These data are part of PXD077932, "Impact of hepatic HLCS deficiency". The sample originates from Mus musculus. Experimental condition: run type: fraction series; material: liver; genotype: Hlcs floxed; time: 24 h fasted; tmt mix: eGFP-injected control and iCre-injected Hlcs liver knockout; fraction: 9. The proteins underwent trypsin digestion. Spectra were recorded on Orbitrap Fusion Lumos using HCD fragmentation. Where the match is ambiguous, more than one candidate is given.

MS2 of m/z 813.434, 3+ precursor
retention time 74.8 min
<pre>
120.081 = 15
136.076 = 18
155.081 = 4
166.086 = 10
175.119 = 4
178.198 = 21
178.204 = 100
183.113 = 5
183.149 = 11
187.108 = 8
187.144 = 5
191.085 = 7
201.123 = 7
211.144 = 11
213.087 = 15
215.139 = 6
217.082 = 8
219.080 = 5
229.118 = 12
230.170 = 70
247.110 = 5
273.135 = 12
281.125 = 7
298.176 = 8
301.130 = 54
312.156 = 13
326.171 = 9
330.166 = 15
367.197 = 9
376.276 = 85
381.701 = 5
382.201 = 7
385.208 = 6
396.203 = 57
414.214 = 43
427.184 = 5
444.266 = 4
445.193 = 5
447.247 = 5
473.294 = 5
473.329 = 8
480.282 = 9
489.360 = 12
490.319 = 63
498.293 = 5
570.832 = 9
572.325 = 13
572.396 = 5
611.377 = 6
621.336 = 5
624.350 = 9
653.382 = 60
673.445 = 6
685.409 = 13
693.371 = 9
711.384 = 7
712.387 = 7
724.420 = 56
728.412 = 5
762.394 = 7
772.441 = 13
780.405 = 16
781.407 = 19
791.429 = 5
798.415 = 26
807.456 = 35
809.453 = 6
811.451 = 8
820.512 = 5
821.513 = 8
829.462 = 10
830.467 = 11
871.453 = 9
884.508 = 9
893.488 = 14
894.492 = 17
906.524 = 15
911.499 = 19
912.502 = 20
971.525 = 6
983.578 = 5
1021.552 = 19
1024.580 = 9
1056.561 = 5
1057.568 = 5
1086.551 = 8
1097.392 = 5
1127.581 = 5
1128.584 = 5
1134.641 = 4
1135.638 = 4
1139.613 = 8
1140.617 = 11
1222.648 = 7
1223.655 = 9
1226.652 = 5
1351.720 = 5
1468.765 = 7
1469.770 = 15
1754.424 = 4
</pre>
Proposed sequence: HYLPLSSILDTLDVM(+15.99)AYNK(+229.16)
Est. probability: 99%
Also possible: nothing close
Modified residues: oxidation on M15 and a TMT 6/10/11-plex tag on K19
Molecular formula: C108[13C]4H177N24[15N]O33S
Theoretical neutral mass: 2437.2766 Da
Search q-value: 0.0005
From protein: Beta-hexosaminidase subunit alpha (Hexa, P29416)
Fragment annotation:
ion	m/z
imm(Y)	136.08
int LS-H2O	183.11
int LP-CO	183.15
int TL-CO	187.14
int M(+15.99)A-CO	191.09
int LS	201.12
int LP	211.14
int TL	215.14
int DT	217.08
int M(+15.99)A	219.08
int LD	229.12
intact tag	230.17
int VM(+15.99)	247.11
a2	273.14
int PLS	298.18
b2	301.13
int LDT-H2O	312.16
int LDT	330.17
y1	376.28
int PLSS	385.21
b3-H2O	396.20
b3	414.21
int DTLD	445.19
b8-H2O 2+	447.25
y2-NH3	473.29
y2	490.32
int PLSSI	498.29
int PLSSIL	611.38
b5	624.35
y3	653.38
b6-H2O	693.37
b6	711.38
y4	724.42
b7-H2O	780.41
b7	798.42
y5-CH4SO	807.46
y5	871.45
b8-H2O	893.49
y6-CH4SO	906.52
b8	911.50
b8 isotope	912.50
y7-CH4SO	1021.55
b9	1024.58
y8-CH4SO	1134.64
y8-CH4SO isotope	1135.64
b10	1139.61
b10 isotope	1140.62
b11-H2O	1222.65
b11-H2O isotope	1223.66
b13	1468.77